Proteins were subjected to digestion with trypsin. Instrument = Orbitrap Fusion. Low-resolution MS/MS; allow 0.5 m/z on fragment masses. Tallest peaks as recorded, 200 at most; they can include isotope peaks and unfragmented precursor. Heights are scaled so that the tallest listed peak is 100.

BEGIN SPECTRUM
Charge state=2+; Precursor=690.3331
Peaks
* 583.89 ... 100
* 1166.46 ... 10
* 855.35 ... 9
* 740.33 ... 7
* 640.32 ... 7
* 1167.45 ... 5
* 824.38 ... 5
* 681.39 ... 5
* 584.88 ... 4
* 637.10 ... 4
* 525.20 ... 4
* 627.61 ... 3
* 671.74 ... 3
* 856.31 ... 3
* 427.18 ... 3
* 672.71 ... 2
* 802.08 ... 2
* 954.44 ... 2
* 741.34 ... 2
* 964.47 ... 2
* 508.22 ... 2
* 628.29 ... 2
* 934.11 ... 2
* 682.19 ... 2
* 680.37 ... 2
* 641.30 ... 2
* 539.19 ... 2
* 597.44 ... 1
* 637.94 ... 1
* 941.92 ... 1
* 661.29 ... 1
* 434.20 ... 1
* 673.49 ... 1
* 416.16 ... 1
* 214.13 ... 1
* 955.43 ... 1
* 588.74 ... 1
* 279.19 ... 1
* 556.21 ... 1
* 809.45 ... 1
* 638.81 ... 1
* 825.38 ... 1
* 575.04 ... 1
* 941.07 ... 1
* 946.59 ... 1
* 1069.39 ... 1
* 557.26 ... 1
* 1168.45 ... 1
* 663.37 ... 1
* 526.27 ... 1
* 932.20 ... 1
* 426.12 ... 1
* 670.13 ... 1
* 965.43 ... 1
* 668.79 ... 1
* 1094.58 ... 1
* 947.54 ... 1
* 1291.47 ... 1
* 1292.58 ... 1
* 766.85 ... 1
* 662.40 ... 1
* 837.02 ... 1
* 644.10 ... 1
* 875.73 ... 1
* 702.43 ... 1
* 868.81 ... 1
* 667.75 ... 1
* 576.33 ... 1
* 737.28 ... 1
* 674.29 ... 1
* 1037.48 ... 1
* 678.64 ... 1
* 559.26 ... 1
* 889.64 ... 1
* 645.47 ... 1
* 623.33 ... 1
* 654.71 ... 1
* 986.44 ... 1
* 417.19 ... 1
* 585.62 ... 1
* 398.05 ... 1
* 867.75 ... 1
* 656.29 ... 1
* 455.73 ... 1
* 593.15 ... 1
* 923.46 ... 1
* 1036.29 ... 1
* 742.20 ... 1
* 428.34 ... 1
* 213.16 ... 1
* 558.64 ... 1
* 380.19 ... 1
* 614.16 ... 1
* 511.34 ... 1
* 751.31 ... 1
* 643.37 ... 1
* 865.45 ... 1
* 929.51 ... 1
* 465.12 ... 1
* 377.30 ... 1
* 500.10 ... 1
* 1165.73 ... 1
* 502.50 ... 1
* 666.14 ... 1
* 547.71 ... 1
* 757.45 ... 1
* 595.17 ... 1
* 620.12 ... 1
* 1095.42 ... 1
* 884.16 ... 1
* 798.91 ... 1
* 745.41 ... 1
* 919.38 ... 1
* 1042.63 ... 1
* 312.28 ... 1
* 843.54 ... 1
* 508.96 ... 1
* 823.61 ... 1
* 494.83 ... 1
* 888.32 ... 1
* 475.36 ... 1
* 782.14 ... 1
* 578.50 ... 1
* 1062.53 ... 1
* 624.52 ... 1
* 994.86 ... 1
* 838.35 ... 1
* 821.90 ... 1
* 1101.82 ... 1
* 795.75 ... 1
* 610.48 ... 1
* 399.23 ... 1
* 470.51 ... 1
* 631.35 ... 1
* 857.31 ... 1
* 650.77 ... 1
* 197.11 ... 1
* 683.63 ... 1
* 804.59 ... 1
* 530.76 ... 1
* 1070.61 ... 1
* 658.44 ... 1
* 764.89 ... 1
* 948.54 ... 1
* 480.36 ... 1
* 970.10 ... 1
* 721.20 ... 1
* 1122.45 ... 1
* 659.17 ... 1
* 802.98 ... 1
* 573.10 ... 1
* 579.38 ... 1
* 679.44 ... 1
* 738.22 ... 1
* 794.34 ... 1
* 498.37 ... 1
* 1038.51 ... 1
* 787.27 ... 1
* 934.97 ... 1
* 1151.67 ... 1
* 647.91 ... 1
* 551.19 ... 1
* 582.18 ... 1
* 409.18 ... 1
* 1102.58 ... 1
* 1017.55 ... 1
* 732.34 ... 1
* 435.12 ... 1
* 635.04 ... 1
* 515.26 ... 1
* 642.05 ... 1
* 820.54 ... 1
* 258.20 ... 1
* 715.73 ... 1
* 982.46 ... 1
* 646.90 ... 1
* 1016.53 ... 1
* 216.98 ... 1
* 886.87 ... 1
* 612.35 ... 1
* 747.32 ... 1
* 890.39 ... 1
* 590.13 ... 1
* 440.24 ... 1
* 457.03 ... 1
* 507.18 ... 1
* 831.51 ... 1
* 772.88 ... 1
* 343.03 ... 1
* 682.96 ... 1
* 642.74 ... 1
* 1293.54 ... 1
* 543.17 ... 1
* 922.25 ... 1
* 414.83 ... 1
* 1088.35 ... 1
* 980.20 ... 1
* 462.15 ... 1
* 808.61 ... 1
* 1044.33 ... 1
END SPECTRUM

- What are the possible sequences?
  1. VNPDVDPQVHPY, 99%

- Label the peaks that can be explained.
  740.33 -> y6, 855.35 -> y7, 954.44 -> y8, 1166.46 -> y10, 583.89 -> y10 2+, 525.20 -> b5, 640.32 -> b6, 681.39 -> parent-H2O 2+, 526.27 -> b5 iso1, 641.30 -> b6 iso1, 741.34 -> y6 iso1, 856.31 -> y7 iso1, 955.43 -> y8 iso1, 1167.45 -> y10 iso1

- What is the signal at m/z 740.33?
  Ion y6 is the peak at m/z 740.33: the last 6 residues (PQVHPY), charge 1+.

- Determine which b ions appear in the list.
  b5 and b6.

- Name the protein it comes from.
  diaminopimelate decarboxylase (KP509_14G008300, A0A8T2T5I2), residues 220 to 231.